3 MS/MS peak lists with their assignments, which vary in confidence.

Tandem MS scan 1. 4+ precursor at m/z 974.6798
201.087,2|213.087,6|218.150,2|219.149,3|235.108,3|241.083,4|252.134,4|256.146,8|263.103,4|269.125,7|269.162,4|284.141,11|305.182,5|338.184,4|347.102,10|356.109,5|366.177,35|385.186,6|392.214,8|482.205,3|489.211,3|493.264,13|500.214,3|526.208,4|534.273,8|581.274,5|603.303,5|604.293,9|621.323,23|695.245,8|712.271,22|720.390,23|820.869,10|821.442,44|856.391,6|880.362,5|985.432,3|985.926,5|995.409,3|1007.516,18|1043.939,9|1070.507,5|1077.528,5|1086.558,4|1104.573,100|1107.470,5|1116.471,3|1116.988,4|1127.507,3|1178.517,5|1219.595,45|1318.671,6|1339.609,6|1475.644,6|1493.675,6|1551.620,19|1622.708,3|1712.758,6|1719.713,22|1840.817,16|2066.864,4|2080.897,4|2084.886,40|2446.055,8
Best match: ADC(cam)PPGNPAPTSNHGPDATEAEEDFVDPWTVQTSSAK
Match confidence: high, 90%
Chemical formula: C165H243N45O63S
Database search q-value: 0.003
Protein match: Tryptophan--tRNA ligase, cytoplasmic (WARS1, P23381)
Fragment assignments:
1104.57: y10
1219.60: y11
821.44: y8
366.18: int(PPGN)
621.32: y6
720.39: y7
712.27: b7
1007.52: y9
493.26: y5
284.14: int(PW)
347.10: b3
604.29: y6-NH3
256.15: int(PW-CO)
392.21: y4
695.25: b7-NH3
269.13: int(PGN)
1318.67: y12
385.19: int(PWT)
213.09: int(PD)
880.36: b9
603.30: y6-H2O
305.18: y3
263.10: int(DF)
252.13: int(PPG)
1086.56: y10-H2O
500.21: int(DPWT)
235.11: int(DF-CO)
201.09: int(EA)
218.15: y2

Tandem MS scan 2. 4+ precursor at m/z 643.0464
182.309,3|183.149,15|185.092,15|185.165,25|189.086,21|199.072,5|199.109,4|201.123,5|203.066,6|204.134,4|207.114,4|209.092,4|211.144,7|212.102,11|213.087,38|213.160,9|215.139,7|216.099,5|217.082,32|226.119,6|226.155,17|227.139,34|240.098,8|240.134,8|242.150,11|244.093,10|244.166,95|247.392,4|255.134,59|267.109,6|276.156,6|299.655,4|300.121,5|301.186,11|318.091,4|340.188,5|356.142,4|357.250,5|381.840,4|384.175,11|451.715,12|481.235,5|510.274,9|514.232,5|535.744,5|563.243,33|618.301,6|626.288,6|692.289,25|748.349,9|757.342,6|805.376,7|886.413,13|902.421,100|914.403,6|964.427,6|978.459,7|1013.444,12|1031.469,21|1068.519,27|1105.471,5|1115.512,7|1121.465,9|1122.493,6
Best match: none found

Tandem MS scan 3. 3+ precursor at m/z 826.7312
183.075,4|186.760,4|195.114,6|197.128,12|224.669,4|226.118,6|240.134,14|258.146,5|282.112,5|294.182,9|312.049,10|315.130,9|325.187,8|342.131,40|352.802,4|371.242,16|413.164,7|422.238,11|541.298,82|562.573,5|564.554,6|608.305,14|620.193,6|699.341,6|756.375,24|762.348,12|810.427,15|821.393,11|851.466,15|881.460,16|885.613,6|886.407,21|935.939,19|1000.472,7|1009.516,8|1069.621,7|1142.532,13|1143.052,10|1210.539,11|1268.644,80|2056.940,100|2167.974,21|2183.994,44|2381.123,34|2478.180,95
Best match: no peptide assigned

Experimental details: Species: Homo sapiens. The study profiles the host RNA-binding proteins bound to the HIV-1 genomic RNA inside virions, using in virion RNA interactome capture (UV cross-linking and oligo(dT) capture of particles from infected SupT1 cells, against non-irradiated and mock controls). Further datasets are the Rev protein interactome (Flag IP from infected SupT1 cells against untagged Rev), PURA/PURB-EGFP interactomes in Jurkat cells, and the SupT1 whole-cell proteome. Proteolysis: trypsin. Mass spectrometer: Q Exactive. Fragments with a clear isotope pattern were recalculated as singly charged ions.